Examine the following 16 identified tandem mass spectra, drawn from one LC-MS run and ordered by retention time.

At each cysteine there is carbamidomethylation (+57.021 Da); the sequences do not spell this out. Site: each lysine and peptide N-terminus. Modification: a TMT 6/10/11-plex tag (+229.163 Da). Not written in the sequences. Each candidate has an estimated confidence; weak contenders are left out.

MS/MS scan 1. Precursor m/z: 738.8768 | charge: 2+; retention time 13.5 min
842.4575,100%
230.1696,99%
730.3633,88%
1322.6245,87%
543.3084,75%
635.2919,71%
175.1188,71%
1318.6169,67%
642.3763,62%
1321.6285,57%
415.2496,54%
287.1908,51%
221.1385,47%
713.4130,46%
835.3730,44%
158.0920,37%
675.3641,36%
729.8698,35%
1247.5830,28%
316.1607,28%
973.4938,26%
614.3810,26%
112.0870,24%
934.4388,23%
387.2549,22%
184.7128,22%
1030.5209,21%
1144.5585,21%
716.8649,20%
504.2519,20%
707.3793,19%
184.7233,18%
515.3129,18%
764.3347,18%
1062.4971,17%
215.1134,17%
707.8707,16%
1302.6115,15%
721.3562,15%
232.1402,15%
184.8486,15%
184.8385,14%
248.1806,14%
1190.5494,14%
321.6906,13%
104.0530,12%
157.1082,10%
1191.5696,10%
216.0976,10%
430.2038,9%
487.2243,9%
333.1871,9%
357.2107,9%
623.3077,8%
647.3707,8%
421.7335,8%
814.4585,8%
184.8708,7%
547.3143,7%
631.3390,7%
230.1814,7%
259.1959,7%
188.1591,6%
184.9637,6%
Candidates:
* GQQVAEMGNTGR, 0.99
Protein: M23 family metallopeptidase (DQK91_15755, A0A6P1ZEL9); Position in protein: 264-275; Organism: Oceanidesulfovibrio marinus
Annotation: 104.05 immonium M, 112.09 immonium R-NH3, 157.11 y1-H2O, 158.09 y1-NH3, 175.12 y1, 215.11 y2-NH3, 216.10 internal NT, 230.17 intact tag, 232.14 y2, 259.20 a1, 287.19 b1, 316.16 y3-NH3, 333.19 y3, 387.25 a2, 415.25 b2, 430.20 y4-NH3, 487.22 y5-NH3, 504.25 y5, 515.31 a3, 543.31 b3, 614.38 a4, 635.29 y6, 642.38 b4, 713.41 b5, 729.87 prec-H2O++, 730.36 prec-NH3++, 764.33 y7, 814.46 a6, 835.37 y8, 842.46 b6, 934.44 y9, 973.49 b7, 1030.52 b8, 1062.50 y10, 1144.56 b9, 1190.55 y11

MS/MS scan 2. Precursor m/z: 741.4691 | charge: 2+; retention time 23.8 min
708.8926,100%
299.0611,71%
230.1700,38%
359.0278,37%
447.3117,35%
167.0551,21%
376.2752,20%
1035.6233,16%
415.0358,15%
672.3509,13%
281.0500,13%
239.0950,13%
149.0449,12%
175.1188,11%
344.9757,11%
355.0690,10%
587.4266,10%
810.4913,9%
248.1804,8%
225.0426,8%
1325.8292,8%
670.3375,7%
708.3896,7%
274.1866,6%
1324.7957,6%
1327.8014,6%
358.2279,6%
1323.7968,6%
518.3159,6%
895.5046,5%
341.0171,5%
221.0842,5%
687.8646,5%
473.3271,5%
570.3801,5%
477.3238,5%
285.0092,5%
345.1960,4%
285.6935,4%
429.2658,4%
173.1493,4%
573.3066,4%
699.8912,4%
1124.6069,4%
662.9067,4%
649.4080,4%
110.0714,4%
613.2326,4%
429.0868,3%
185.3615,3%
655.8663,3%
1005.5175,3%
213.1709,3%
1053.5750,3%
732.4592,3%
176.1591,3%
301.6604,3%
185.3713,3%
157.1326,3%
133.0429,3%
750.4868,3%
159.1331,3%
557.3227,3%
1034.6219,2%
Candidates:
* KYGLDAK, 0.85
Protein: GAF domain-containing protein (DQK91_13385, A0A6P1ZES4); Position in protein: 510-516; Organism: Oceanidesulfovibrio marinus
Annotation: 230.17 intact tag, 376.28 y1, 447.31 y2, 518.32 b5++, 587.43 b1, 750.49 b2, 895.50 y6, 1035.62 b5

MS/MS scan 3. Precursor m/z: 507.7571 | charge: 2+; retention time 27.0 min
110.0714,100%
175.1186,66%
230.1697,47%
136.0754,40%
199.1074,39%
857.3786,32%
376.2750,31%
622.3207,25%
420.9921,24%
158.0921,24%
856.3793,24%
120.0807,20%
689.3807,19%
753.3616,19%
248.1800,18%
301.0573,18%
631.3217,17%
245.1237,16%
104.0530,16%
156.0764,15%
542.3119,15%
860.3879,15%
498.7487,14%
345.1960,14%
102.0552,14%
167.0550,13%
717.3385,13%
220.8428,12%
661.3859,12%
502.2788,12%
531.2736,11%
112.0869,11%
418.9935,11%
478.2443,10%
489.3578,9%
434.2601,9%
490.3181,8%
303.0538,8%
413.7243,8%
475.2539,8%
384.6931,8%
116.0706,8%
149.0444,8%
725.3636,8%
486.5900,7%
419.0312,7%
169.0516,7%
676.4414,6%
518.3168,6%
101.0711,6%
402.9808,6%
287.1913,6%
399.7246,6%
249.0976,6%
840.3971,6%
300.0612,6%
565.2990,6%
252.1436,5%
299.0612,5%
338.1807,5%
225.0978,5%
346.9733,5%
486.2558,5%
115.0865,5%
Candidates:
* GFMGMSR, 0.99
Protein: Branched-chain amino acid ABC transporter permease (DQK91_13685, A0A6P1ZHN9); Position in protein: 156-162; Organism: Oceanidesulfovibrio marinus
Annotation: 104.05 immonium M, 112.09 immonium R-NH3, 120.08 immonium F, 158.09 y1-NH3, 175.12 y1, 230.17 intact tag, 245.12 y2-NH3, 287.19 b1, 434.26 b2, 498.75 prec-H2O++, 565.30 b3, 622.32 b4, 725.36 a5, 753.36 b5, 840.40 b6

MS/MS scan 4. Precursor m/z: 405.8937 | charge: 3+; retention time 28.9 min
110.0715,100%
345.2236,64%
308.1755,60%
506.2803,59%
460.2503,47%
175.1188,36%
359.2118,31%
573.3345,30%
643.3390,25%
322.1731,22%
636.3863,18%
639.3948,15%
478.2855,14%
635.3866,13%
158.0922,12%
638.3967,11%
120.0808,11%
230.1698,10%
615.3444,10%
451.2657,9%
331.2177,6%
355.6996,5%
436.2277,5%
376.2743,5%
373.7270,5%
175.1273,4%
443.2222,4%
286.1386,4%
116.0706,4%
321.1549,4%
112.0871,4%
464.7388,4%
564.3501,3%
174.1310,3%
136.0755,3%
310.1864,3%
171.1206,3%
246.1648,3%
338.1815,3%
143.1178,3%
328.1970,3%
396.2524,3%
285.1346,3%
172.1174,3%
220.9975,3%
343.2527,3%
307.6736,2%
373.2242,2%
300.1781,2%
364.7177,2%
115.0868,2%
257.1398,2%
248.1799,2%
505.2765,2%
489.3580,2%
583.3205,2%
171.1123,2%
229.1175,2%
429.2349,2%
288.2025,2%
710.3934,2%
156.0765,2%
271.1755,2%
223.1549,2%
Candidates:
* EFHIDGIR, 0.99
Protein: 1,4-alpha-glucan branching enzyme GlgB (glgB, A0A6P1ZLC7); Position in protein: 304-311; Organism: Oceanidesulfovibrio marinus
Annotation: 110.07 immonium H, 112.09 immonium R-NH3, 120.08 immonium F, 143.12 internal GI-CO, 158.09 y1-NH3, 171.11 internal GI, 175.12 y1, 229.12 internal ID, 230.17 intact tag, 257.14 internal FH-CO, 271.18 y2-NH3, 285.13 internal FH, 286.14 internal IDG, 288.20 y2, 322.17 b3++, 328.20 y3-NH3, 331.22 a1, 345.22 y3, 355.70 y6++, 359.21 b1, 429.23 y7++, 436.23 b5++, 443.22 y4-NH3, 460.25 y4, 464.74 b6++, 478.29 a2, 506.28 b2, 573.33 y5, 615.34 a3, 643.34 b3, 710.39 y6

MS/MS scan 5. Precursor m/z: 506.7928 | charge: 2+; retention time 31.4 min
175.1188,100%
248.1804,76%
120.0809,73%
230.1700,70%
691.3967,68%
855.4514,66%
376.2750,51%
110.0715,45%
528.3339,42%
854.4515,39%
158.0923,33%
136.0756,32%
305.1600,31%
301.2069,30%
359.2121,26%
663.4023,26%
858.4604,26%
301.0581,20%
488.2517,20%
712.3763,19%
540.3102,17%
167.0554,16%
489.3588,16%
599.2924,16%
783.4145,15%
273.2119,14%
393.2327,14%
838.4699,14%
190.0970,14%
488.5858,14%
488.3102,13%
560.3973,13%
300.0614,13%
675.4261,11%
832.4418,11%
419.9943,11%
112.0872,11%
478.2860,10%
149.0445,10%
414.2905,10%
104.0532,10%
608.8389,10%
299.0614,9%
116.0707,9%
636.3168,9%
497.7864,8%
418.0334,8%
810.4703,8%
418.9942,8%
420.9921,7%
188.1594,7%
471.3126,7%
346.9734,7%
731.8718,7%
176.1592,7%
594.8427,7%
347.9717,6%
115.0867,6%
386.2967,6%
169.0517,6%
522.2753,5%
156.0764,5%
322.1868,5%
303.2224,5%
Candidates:
* ALGGYFR, 0.99
Annotation: 112.09 immonium R-NH3, 120.08 immonium F, 136.08 immonium Y, 158.09 y1-NH3, 175.12 y1, 230.17 intact tag, 273.21 a1, 301.21 b1, 305.16 y2-NH3, 322.19 y2, 386.30 a2, 414.29 b2, 471.31 b3, 497.79 prec-H2O++, 528.33 b4, 599.29 y5, 663.40 a5, 691.40 b5, 712.38 y6, 810.47 a6, 838.47 b6

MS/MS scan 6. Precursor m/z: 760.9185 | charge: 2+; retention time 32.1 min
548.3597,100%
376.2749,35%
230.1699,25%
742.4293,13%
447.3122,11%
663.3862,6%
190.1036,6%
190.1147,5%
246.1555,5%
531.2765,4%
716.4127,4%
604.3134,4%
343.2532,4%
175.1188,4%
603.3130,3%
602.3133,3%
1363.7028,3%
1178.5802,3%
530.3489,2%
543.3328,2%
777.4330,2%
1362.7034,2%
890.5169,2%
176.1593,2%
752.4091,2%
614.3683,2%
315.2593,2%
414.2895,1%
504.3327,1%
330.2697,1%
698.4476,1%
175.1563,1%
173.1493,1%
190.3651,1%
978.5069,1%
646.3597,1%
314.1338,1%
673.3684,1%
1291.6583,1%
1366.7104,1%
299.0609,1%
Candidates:
* LAEAYLQQEAR, 0.90
Annotation: 175.12 y1, 230.17 intact tag, 246.16 y2, 315.26 a1, 343.25 b1, 414.29 b2, 543.33 b3, 614.37 b4, 752.41 prec-NH3++, 777.43 b5, 890.52 b6, 978.51 y8, 1178.58 y10

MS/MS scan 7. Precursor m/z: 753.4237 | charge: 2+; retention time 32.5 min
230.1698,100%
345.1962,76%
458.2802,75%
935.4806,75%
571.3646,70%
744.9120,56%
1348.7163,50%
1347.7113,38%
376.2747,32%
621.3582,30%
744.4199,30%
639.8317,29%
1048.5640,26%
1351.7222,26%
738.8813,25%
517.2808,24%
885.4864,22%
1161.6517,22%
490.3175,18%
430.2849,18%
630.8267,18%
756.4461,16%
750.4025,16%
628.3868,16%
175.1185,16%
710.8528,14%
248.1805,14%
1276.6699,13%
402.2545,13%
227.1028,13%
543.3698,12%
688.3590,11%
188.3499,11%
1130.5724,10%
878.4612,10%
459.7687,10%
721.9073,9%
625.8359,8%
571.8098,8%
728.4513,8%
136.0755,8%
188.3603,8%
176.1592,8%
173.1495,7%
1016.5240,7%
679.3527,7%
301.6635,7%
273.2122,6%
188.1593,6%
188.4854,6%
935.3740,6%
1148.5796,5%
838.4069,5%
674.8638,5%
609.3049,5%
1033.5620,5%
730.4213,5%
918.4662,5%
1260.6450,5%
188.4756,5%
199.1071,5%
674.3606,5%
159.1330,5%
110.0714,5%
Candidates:
* DLIGQEMNK, 0.99
Annotation: 230.17 intact tag, 345.20 b1, 376.27 y1, 430.28 a2, 458.28 b2, 490.32 y2, 543.37 a3, 571.36 b3, 621.36 y3, 628.39 b4, 728.45 a5, 744.42 prec-H2O++, 744.91 prec-NH3++, 750.40 y4, 756.45 b5, 878.46 y5, 885.49 b6, 935.48 y6, 1016.52 b7, 1048.56 y7, 1130.57 b8, 1161.65 y8

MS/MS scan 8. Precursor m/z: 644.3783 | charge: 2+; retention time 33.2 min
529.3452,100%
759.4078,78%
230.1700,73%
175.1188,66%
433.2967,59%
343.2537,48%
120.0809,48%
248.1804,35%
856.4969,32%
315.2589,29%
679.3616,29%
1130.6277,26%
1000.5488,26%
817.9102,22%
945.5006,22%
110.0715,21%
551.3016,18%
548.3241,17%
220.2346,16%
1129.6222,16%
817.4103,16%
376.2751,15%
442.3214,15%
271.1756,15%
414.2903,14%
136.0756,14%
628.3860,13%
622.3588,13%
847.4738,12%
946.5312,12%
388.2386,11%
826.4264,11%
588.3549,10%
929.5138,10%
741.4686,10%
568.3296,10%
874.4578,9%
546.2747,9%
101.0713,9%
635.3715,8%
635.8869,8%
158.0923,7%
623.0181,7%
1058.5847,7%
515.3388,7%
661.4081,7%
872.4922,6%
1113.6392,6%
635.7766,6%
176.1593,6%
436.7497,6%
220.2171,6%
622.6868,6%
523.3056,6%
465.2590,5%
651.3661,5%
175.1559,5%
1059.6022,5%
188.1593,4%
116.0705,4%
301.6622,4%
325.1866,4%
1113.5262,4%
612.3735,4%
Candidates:
* LATEDIGAIR, 0.99
Annotation: 158.09 y1-NH3, 175.12 y1, 230.17 intact tag, 271.18 y2-NH3, 315.26 a1, 343.25 b1, 414.29 b2, 515.34 b3, 529.35 y5, 635.37 prec-H2O++, 759.41 b5, 872.49 b6, 874.46 y8, 929.51 b7, 945.50 y9, 1000.55 b8, 1113.64 b9

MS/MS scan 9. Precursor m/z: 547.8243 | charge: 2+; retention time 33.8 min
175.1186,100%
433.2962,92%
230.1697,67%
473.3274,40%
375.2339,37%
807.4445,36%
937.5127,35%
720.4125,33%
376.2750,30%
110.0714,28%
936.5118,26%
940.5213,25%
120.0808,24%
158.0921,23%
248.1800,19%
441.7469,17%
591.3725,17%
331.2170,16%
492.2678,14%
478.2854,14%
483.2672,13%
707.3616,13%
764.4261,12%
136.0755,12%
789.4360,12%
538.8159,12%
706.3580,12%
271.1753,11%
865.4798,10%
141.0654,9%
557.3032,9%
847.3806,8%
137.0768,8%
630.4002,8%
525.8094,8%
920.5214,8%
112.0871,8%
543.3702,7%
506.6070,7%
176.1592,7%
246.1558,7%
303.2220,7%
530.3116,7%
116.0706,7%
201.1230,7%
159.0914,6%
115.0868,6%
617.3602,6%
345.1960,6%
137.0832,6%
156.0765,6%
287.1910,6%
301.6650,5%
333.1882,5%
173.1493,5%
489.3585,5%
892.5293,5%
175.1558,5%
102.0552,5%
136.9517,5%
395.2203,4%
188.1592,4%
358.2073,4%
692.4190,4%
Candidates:
* TFIESIR, 0.99
Annotation: 102.06 immonium E, 112.09 immonium R-NH3, 120.08 immonium F, 158.09 y1-NH3, 175.12 y1, 230.17 intact tag, 271.18 y2-NH3, 303.22 a1, 331.22 b1, 358.21 y3-NH3, 375.23 y3, 478.29 b2, 538.82 prec-H2O++, 591.37 b3, 617.36 y5, 692.42 a4, 720.41 b4, 764.43 y6, 789.44 b5-H2O, 807.44 b5, 892.53 a6, 920.52 b6

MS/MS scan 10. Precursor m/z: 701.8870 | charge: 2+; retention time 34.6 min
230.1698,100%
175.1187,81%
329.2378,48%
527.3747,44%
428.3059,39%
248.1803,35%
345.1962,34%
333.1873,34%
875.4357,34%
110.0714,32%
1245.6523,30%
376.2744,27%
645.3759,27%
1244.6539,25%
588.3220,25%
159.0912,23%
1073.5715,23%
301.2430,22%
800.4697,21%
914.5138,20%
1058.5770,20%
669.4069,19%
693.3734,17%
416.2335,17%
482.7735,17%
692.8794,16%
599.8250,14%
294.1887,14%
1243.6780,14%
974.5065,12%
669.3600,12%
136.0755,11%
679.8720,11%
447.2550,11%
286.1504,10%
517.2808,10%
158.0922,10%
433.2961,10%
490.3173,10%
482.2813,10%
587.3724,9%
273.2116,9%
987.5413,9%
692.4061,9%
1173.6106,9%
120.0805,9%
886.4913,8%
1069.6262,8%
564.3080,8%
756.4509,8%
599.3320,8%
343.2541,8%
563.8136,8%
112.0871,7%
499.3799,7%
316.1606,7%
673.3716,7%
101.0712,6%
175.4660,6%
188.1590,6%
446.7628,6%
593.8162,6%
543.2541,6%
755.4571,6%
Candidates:
* DATALVNWQR, 0.99
Protein: Ectoine hydrolase DoeA (doeA, A0ABX6NH58); Position in protein: 152-161; Organism: Oceanidesulfovibrio marinus
Annotation: 101.07 immonium Q, 112.09 immonium R-NH3, 158.09 y1-NH3, 159.09 immonium W, 175.12 y1, 230.17 intact tag, 286.15 y2-NH3, 345.20 b1, 416.23 b2, 517.28 b3, 588.32 b4, 692.88 prec-H2O++, 693.37 prec-NH3++, 800.47 b6, 886.49 y7, 914.51 b7, 987.54 y8, 1058.58 y9

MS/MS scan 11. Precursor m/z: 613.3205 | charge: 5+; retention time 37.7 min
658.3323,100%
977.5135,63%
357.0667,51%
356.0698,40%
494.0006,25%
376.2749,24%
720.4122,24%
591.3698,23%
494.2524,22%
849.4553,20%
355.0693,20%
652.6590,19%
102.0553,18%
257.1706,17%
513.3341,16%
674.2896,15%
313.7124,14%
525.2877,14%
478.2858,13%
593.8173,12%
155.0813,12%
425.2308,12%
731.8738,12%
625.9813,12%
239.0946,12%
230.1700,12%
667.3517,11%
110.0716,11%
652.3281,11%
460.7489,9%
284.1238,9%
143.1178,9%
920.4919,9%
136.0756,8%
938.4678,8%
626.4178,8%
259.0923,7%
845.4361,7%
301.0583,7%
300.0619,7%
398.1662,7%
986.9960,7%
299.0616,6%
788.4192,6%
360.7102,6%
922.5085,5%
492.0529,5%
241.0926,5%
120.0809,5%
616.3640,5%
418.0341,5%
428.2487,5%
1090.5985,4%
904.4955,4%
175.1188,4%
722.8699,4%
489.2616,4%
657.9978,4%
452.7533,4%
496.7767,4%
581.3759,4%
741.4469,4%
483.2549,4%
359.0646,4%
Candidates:
* TFIEEAGIPGENLEFHGHNDLHK, 0.99
Annotation: 102.06 immonium E, 110.07 immonium H, 120.08 immonium F, 155.08 internal PG, 230.17 intact tag, 257.17 y2++, 259.09 internal EE, 284.12 internal PGE, 313.71 y3++, 376.27 y1, 398.17 internal PGEN, 428.25 y5++, 478.29 b2, 496.78 y6++, 513.33 y2, 525.29 y7++, 591.37 b3, 593.82 y8++, 625.98 y14+++, 626.42 y3, 658.33 y15+++, 667.35 y9++, 720.41 b4, 722.87 y10-H2O++, 731.87 y10++, 741.45 y4, 788.42 y11++, 845.44 y12++, 849.46 b5, 920.49 b6, 938.47 y14++, 977.51 b7, 987.00 y15++, 1090.60 b8

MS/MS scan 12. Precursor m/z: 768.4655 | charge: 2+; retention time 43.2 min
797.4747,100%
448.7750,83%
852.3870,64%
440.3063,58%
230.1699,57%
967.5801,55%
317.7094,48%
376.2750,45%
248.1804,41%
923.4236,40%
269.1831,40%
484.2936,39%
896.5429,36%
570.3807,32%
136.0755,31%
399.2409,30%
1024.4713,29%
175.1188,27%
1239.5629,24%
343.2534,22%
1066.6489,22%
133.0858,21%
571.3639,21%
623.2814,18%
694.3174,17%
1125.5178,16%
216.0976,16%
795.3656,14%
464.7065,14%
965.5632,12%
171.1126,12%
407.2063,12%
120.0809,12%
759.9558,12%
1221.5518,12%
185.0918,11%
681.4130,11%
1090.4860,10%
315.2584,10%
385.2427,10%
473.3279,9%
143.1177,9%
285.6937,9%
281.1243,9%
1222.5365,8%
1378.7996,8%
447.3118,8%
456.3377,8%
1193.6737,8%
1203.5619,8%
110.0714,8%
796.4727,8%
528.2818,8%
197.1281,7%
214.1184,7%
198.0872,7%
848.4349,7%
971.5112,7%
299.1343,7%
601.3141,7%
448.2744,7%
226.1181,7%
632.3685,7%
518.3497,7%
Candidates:
* IIDNGIGFTK, 0.90
Protein: Histidine kinase-, DNA gyrase B-, and HSP90-like ATPase (E8L03_11390, A0ABX6NH80); Position in protein: 73-82; Organism: Oceanidesulfovibrio marinus
Annotation: 120.08 immonium F, 230.17 intact tag, 315.26 a1, 343.25 b1, 376.28 y1, 456.34 b2, 571.36 b3, 681.41 y4, 759.96 prec-NH3++, 965.56 y7, 1193.67 y9

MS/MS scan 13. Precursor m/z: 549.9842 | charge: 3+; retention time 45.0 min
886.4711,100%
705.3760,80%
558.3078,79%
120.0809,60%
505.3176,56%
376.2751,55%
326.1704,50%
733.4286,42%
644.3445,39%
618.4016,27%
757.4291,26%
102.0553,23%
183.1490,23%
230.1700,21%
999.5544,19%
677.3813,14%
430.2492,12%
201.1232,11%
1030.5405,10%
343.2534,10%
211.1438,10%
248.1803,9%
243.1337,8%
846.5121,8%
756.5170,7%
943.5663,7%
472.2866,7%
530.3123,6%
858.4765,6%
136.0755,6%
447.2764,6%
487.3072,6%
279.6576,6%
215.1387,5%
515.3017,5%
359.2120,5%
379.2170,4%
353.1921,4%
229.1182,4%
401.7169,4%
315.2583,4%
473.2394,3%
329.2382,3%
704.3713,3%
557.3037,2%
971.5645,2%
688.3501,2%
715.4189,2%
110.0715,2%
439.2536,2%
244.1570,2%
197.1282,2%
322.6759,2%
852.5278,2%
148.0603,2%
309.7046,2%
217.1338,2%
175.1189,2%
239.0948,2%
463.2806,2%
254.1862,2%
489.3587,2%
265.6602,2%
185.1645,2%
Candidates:
* EAQFPLDLEK, 0.99
Annotation: 102.06 immonium E, 120.08 immonium F, 183.15 internal PL-CO, 201.12 internal LD-CO, 211.14 internal PL, 215.14 internal LE-CO, 229.12 internal LD, 230.17 intact tag, 243.13 internal LE, 244.16 y2-H2O++, 309.70 y3++, 326.17 internal PLD, 359.21 b1, 376.28 y1, 430.25 b2, 439.25 internal PLDL, 463.28 y6-H2O++, 472.29 y6++, 473.24 internal FPLD, 487.31 y2-H2O, 505.32 y2, 530.31 a3, 558.31 b3, 618.40 y3, 677.38 a4, 688.35 b4-NH3, 705.38 b4, 715.42 y4-H2O, 733.43 y4, 846.51 y5, 943.57 y6, 1030.54 b7

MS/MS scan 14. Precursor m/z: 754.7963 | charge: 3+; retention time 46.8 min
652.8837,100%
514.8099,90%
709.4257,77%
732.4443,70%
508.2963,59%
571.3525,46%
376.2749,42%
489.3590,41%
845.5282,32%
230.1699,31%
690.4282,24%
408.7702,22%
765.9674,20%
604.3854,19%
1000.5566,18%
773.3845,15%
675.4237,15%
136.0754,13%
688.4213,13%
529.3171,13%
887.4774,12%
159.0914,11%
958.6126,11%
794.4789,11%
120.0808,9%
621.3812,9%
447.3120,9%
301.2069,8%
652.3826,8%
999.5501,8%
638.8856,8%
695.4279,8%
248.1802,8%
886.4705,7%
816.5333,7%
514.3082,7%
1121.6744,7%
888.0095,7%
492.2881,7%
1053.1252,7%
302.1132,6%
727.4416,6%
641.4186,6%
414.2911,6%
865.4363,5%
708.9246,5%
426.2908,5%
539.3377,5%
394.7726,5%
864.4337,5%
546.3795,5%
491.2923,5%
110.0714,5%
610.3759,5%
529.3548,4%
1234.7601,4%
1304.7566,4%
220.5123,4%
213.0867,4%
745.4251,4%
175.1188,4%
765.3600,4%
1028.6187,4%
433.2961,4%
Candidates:
* KTQPDIYLLGADLK, 0.99
Protein: Translocation protein TolB (DQK91_09460, A0A6P1ZGY7); Position in protein: 257-270; Organism: Oceanidesulfovibrio marinus
Annotation: 136.08 immonium Y, 213.09 internal PD, 230.17 intact tag, 376.27 y1, 408.77 b3++, 489.36 y2, 514.81 b5++, 571.35 b6++, 604.39 y3, 652.88 b7++, 675.42 y4, 709.43 b8++, 732.44 y5, 765.97 b9++, 794.48 b10++, 816.53 b3, 845.53 y6, 958.61 y7, 1028.62 b5, 1121.67 y8, 1234.76 y9, 1304.76 b7

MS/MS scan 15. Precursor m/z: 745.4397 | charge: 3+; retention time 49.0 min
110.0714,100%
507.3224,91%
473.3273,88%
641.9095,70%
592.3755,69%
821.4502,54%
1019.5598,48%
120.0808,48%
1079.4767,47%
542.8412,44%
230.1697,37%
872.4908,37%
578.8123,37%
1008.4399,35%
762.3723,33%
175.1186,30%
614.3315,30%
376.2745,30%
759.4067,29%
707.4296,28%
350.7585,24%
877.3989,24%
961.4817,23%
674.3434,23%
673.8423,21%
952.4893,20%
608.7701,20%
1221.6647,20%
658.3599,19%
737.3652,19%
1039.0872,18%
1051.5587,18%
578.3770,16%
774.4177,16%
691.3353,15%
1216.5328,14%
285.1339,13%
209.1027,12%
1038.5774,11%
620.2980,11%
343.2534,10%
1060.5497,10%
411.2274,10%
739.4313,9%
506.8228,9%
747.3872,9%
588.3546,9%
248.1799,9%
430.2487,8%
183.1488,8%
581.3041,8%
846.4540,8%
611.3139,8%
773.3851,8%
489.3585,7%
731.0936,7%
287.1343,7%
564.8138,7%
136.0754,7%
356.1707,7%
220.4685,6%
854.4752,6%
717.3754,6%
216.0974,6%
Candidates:
* LKPTDAVVMPLTFTSR, 0.99
Annotation: 120.08 immonium F, 175.12 y1, 230.17 intact tag, 343.25 b1, 350.76 b2++, 411.23 y7++, 507.32 b5++, 542.84 b6++, 592.38 b7++, 611.31 y5, 641.91 b8++, 707.43 b9++, 739.43 prec-H2O+++, 821.45 y7, 952.49 y8, 1051.56 y9, 1221.66 y11
Further peaks fit a co-eluting peptide: AELDTIFHAMDAAGTASER/3 at m/z 745.70, with 430.25 b2, 620.30 y6, 658.36 b4, 691.34 y7, 759.41 b5, 762.37 y8, 872.49 b6, 877.40 y9, 1008.44 y10, 1019.56 b7, 1079.48 y11, 1216.53 y12

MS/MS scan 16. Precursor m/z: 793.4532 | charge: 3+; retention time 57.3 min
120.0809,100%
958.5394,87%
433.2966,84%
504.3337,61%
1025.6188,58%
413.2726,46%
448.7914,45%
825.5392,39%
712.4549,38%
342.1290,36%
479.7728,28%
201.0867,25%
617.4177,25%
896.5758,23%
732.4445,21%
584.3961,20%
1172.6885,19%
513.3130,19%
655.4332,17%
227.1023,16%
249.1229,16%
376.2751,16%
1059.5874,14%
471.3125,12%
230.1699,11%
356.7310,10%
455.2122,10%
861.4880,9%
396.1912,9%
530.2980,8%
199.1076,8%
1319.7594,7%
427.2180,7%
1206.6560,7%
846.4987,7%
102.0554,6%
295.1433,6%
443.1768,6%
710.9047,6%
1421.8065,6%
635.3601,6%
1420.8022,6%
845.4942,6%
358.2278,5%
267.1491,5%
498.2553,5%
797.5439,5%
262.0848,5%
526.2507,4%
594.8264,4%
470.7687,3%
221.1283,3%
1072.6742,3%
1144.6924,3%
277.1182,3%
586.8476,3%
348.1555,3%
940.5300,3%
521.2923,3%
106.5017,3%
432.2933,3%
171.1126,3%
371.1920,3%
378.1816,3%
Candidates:
* QIIAGLAEFFTPEDLAGK, 0.99
Protein: Methionine--tRNA ligase (metG, A0ABX6NAD1); Position in protein: 589-606; Organism: Oceanidesulfovibrio marinus
Annotation: 102.06 immonium E, 120.08 immonium F, 171.11 internal GL, 199.11 internal TP, 201.09 internal AE, 221.13 internal FT-CO, 227.10 internal PE, 230.17 intact tag, 249.12 internal FT, 267.15 internal FF-CO, 277.12 internal EF, 295.14 internal FF, 342.13 internal PED, 348.16 internal AEF, 358.23 b1, 371.19 internal GLAE, 376.28 y1, 378.18 internal FFT-H2O, 396.19 internal FFT, 433.30 y2, 443.18 internal TPED, 455.21 internal PEDL, 470.77 y7-H2O++, 471.31 b2, 479.77 y7++, 504.33 y3, 521.29 y8-H2O++, 526.25 internal PEDLA, 530.30 y8++, 584.40 b3, 594.83 y9-H2O++, 617.42 y4, 655.43 b4, 712.45 b5, 732.44 y5, 797.54 a6, 825.54 b6, 861.49 y6, 896.58 b7, 940.53 y7-H2O, 958.54 y7, 1025.62 b8, 1059.59 y8, 1144.69 a9, 1172.69 b9, 1206.66 y9, 1319.76 b10, 1420.80 b11, 1421.81 b11 M+1

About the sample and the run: The sample analysed here came from Oceanidesulfovibrio marinus. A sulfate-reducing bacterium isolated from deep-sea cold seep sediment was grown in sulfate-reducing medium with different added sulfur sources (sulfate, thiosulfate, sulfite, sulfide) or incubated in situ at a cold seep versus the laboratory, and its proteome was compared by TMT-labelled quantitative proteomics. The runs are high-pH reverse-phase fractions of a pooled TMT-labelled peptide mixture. Sample conditions: run type: fraction series; strain: CS1; material: cells. enzyme=trypsin. Spectra were acquired by HCD fragmentation; the instrument was Q Exactive Plus.